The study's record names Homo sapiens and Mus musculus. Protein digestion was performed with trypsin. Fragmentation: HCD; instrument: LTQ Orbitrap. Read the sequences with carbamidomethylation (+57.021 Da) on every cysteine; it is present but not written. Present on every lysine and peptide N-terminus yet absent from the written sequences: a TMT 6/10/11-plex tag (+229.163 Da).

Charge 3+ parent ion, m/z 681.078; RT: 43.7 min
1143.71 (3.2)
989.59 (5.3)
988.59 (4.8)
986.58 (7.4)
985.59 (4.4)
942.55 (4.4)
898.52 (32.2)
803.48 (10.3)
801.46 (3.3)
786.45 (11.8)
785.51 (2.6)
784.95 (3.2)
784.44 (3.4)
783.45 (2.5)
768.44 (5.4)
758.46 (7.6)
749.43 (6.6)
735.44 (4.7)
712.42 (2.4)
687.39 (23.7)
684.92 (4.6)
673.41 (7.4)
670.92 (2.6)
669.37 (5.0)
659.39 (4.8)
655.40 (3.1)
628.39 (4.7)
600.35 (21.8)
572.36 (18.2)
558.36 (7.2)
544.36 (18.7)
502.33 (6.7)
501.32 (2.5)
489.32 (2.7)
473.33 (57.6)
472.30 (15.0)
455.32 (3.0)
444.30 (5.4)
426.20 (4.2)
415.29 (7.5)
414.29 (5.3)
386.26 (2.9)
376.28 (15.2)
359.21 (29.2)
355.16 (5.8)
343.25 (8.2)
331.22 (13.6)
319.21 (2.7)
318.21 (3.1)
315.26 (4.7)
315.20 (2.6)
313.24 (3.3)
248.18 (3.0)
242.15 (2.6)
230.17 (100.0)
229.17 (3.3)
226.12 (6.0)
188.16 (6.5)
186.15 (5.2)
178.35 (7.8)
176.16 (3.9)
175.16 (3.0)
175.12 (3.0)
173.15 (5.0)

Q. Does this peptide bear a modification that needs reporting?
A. No.

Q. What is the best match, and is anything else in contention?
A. ELQSVKPQEAPK
Confidence in the match: almost certain

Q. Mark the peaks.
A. 230.17 = whole tag; 473.33 = y2; 898.52 = y6; 359.21 = b1; 687.39 = b4; 600.35 = b3; 544.36 = y3; 572.36 = b6(2+); 376.28 = y1; 472.30 = b2; 331.22 = a1; 786.45 = b5; 758.46 = a5; 673.41 = y4; 749.43 = b9(2+); 226.12 = int. PQ; 355.16 = int. PQE; 768.44 = b5-H2O; 444.30 = a2; 669.37 = b4-H2O; 659.39 = a4; 628.39 = y7(2+); 684.92 = b8(2+); 426.20 = int. PQEA; 784.44 = y5-NH3; 801.46 = y5; 784.95 = b10(2+); 1143.71 = b6; 655.40 = y4-H2O; 455.32 = y2-H2O; 242.15 = int. LQ; 783.45 = y5-H2O; 712.42 = int. KPQE

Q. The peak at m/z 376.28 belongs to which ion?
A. Assignment for m/z 376.28: y1, i.e. the last residue (K), charge 1+.

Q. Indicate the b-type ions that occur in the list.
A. b1, b2, b3, b4, b5, b6, b8, b9 and b10.

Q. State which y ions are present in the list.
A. y1, y2, y3, y4, y5, y6 and y7.

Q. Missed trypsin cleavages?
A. Missed sites: 0.